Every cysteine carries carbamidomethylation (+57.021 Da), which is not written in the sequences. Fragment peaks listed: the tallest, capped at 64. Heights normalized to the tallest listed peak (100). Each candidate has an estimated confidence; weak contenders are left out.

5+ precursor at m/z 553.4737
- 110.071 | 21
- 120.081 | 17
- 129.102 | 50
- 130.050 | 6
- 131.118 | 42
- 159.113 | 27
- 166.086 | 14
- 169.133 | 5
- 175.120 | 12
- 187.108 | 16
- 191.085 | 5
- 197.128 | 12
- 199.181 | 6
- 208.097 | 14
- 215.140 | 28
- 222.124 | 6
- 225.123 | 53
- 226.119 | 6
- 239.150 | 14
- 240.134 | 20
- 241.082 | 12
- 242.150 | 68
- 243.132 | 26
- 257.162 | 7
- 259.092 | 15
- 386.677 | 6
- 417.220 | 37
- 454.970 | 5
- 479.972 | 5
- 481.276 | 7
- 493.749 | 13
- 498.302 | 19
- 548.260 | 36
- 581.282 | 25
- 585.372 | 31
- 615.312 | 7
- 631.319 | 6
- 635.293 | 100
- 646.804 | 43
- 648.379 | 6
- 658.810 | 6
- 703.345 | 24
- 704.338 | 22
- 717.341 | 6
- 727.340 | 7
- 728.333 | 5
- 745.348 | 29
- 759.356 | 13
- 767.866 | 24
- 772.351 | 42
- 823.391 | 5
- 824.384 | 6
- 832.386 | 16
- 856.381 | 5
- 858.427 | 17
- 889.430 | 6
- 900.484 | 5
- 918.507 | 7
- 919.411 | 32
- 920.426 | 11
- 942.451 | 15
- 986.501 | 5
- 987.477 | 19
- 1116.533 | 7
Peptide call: LEKQQSGSELEELMNKFHSMNQR, probability 0.90
Mods: none
Calculated monoisotopic mass: 2762.3116 Da
Mass error: +7.4 ppm
Share of listed intensity explained: 55%
Protein: Epidermal growth factor receptor kinase substrate 8-like protein 2 (EPS8L2, Q9H6S3)
Protein's organism: Homo sapiens
Neutral mass: 2762.332 Da
Residues whose order the peaks leave open: L1-E2, K3-S8, N15-K16, N21-Q22
Assignments: 110.071 -> immonium H; 120.081 -> immonium F; 175.120 -> y1; 215.140 -> a2; 225.123 -> b2-H2O; 241.082 -> int(EE-H2O); 243.132 -> b2; 257.162 -> int(KQ); 259.092 -> int(EE); 386.677 -> y6²⁺; 417.220 -> y3; 481.276 -> b4-H2O; 548.260 -> y4; 581.282 -> y9²⁺; 615.312 -> b11²⁺; 635.293 -> y5; 646.804 -> y10²⁺; 703.345 -> y11²⁺; 759.356 -> y12-NH3²⁺; 767.866 -> y12²⁺; 772.351 -> y6; 823.391 -> y13-H2O²⁺; 832.386 -> y13²⁺; 858.427 -> b8; 919.411 -> y7; 987.477 -> b9

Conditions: Species sampled: Homo sapiens. The spectra were recorded with HCD fragmentation.